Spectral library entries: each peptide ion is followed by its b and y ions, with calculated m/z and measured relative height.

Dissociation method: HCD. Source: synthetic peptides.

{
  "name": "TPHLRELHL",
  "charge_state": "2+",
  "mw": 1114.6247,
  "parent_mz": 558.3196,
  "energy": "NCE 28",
  "mz_values": [984.5374, 917.5316, 847.4785, 780.4727, 734.3944, 667.3886, 507.7958, 492.7723, 459.2694, 382.2449, 336.1666, 269.1608, 199.1077, 132.1019],
  "intensity_values": [3, 17, 16, 10, 4, 8, 25, 25, 100, 4, 4, 17, 6, 2],
  "assignment": ["b8", "y7", "b7", "y6", "b6", "y5", "y8^2", "b8^2", "y7^2", "y3", "b3", "y2", "b2", "y1"]
}

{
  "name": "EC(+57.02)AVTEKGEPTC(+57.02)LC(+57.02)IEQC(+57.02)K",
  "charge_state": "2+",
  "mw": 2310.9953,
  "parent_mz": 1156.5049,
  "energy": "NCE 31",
  "mz_values": [1494.6385, 1308.5745, 1011.9683, 1004.4354, 976.4497, 950.4434, 926.9155, 875.3928, 837.3593, 811.8704, 690.2763, 677.3287, 564.2446, 460.1860, 435.2020, 361.1176, 307.1435, 290.0805],
  "intensity_values": [47, 100, 9, 68, 7, 13, 39, 10, 33, 24, 7, 9, 30, 35, 24, 53, 37, 9],
  "assignment": ["y12", "y10", "y17^2", "b9", "y16^2", "y7", "y15^2", "b8", "y6", "y13^2", "b6", "y5", "y4", "b4", "y3", "b3", "y2", "b2"]
}

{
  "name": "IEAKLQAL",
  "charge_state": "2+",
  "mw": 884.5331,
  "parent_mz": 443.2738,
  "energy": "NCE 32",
  "mz_values": [772.4564, 754.4457, 683.4086, 643.4138, 572.3766, 555.3501, 444.2816, 442.2660, 331.1976, 322.2105, 314.1711, 243.1339, 203.1390, 132.1019],
  "intensity_values": [68, 30, 9, 100, 26, 13, 12, 52, 22, 2, 16, 66, 25, 62],
  "assignment": ["y7", "b7", "b6", "y6", "y5", "b5", "y4", "b4", "y3", "y6^2", "b3", "b2", "y2", "y1"]
}

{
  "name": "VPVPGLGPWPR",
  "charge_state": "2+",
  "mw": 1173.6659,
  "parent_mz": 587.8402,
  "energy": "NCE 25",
  "mz_values": [1075.6047, 978.5519, 879.4835, 782.4308, 612.3253, 563.3552, 555.3038, 538.3060, 489.7796, 440.2454, 296.1969, 197.1284],
  "intensity_values": [3, 13, 100, 5, 6, 2, 1, 18, 14, 51, 29, 33],
  "assignment": ["y10", "y9", "y8", "y7", "y5", "b6", "y4", "y10^2", "y9^2", "y8^2", "b3", "b2"]
}

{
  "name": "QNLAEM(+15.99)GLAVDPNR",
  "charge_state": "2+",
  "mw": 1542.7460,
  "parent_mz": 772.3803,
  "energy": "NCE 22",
  "mz_values": [1301.6519, 1188.5677, 1158.5459, 1117.5306, 1043.5190, 988.4880, 944.4506, 873.4135, 841.4526, 784.4312, 760.3294, 708.3510, 703.3079, 671.3471, 651.3295, 600.3100, 594.7875, 559.2690, 556.2725, 501.2416, 427.2299, 386.2146, 356.1928, 243.1088, 175.1190],
  "intensity_values": [11, 26, 19, 24, 24, 22, 9, 13, 31, 7, 4, 4, 7, 56, 6, 28, 6, 4, 7, 100, 11, 87, 19, 20, 4],
  "assignment": ["y12", "y11", "b11", "y10", "b10", "y9", "b9", "b8", "y8", "y7", "b7", "y13^2", "b6", "y6", "y12^2", "y5", "y11^2", "y10^2", "b5", "y4", "b4", "y3", "b3", "b2", "y1"]
}

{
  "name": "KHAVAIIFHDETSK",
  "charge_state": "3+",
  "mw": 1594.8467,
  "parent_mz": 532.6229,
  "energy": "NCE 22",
  "mz_values": [863.3893, 734.3832, 733.4719, 725.3779, 716.3210, 665.8537, 631.3380, 630.3351, 620.3879, 579.2620, 509.3033, 488.7404, 464.2351, 432.1983, 367.2396, 358.6641, 266.1612, 147.1128],
  "intensity_values": [10, 100, 5, 5, 12, 36, 5, 5, 7, 5, 5, 5, 2, 7, 2, 7, 7, 2],
  "assignment": ["y7", "y13^2", "b7", "b13^2", "y6", "y12^2", "b11^2", "y11^2", "b6", "y5", "b9^2", "y8^2", "y4", "y7^2", "b7^2", "y6^2", "b2", "y1"]
}

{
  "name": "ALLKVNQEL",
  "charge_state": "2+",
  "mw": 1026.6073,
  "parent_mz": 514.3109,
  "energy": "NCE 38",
  "mz_values": [896.5200, 843.4935, 767.4774, 730.4094, 639.4188, 602.3144, 525.3759, 503.2460, 426.3075, 389.2031, 320.2130, 298.2125, 261.1445, 185.1284, 132.1019],
  "intensity_values": [3, 19, 18, 18, 34, 2, 36, 5, 10, 3, 4, 20, 3, 100, 74],
  "assignment": ["b8", "y7", "b7", "y6", "b6", "y5", "b5", "y4", "b4", "y3", "b6^2", "b3", "y2", "b2", "y1"]
}

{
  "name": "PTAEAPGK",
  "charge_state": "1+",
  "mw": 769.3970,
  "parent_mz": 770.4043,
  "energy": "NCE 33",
  "mz_values": [673.3515, 624.2988, 572.3038, 567.2773, 501.2667, 470.2245, 399.1874, 372.2242, 301.1870, 270.1448, 204.1343, 199.1077, 147.1128],
  "intensity_values": [4, 2, 8, 5, 6, 44, 39, 34, 100, 12, 11, 14, 7],
  "assignment": ["y7", "b7", "y6", "b6", "y5", "b5", "b4", "y4", "y3", "b3", "y2", "b2", "y1"]
}